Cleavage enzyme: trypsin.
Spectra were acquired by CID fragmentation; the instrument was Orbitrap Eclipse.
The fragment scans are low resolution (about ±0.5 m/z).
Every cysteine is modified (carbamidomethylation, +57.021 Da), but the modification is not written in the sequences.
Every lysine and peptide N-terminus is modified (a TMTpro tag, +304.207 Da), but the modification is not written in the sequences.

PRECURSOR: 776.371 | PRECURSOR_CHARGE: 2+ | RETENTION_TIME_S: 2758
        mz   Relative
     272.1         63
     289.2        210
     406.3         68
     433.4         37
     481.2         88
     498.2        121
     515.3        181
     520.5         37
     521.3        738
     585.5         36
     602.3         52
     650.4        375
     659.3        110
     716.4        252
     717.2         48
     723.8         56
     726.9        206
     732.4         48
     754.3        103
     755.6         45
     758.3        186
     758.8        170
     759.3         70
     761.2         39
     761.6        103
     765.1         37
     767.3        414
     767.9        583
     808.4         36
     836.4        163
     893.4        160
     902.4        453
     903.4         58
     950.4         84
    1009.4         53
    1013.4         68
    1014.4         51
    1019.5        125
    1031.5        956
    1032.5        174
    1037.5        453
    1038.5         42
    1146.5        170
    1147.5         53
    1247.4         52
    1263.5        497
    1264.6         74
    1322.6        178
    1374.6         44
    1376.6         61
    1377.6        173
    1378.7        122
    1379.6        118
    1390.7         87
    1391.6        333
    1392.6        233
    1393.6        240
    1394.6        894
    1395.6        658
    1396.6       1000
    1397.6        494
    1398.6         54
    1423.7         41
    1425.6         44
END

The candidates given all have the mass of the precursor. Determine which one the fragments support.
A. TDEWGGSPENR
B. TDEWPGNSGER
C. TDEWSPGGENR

Answer: A

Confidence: 0.99
Fragment ions: 272.1 (y2-NH3) | 289.2 (y2) | 406.3 (b1) | 498.2 (y4-NH3) | 515.3 (y4) | 521.3 (b2) | 602.3 (y5) | 650.4 (b3) | 659.3 (y6) | 716.4 (y7) | 717.2 (y7 isotope) | 767.3 (p-H2O++) | 808.4 (a4) | 836.4 (b4) | 893.4 (b5) | 902.4 (y8) | 903.4 (y8 isotope) | 950.4 (b6) | 1009.4 (a7) | 1013.4 (y9-H2O) | 1019.5 (b7-H2O) | 1031.5 (y9) | 1032.5 (y9 isotope) | 1037.5 (b7) | 1038.5 (b7 isotope) | 1146.5 (y10) | 1147.5 (y10 isotope) | 1263.5 (b9) | 1264.6 (b9 isotope) | 1377.6 (b10) | 1378.7 (b10 isotope)